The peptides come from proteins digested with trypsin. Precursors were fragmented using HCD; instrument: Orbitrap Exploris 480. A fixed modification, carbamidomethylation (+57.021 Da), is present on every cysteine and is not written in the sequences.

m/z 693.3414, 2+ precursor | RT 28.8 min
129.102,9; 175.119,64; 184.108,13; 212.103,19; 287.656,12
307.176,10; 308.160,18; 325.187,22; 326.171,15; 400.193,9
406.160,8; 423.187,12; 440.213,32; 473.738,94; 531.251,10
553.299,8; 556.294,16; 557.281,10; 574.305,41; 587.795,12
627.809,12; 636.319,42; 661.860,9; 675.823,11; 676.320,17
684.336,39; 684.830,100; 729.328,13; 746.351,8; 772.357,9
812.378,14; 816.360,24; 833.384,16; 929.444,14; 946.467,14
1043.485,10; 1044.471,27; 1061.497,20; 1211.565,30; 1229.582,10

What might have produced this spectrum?
1. NPLDLSGDAGRDR	99%

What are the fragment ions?
y1+ at 175.119, a2+ at 184.108, b2+ at 212.103, b3-H2O+ at 307.176, b3-NH3+ at 308.160, b3+ at 325.187, internal PLD at 326.171, internal DAGR at 400.193, b4-NH3+ at 423.187, b4+ at 440.213, y9++ at 473.738, y10++ at 531.251, b5+ at 553.299, y5-H2O+ at 556.294, y5-NH3+ at 557.281, y5+ at 574.305, y11++ at 587.795, y12-NH3++ at 627.809, y12++ at 636.319, prec-H2O++ at 684.336, prec-NH3++ at 684.830, y7-NH3+ at 729.328, y7+ at 746.351, b8+ at 812.378, y8-NH3+ at 816.360, y8+ at 833.384, y9-NH3+ at 929.444, y9+ at 946.467, y10-H2O+ at 1043.485, y10-NH3+ at 1044.471, y10+ at 1061.497, b12+ at 1211.565

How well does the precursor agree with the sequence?
The theoretical value, m/z 693.3420, yields a relative error of -0.9 ppm.

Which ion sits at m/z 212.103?
You are looking at b2+ at m/z 212.103, which corresponds to the first 2 residues (NP), charge 1+.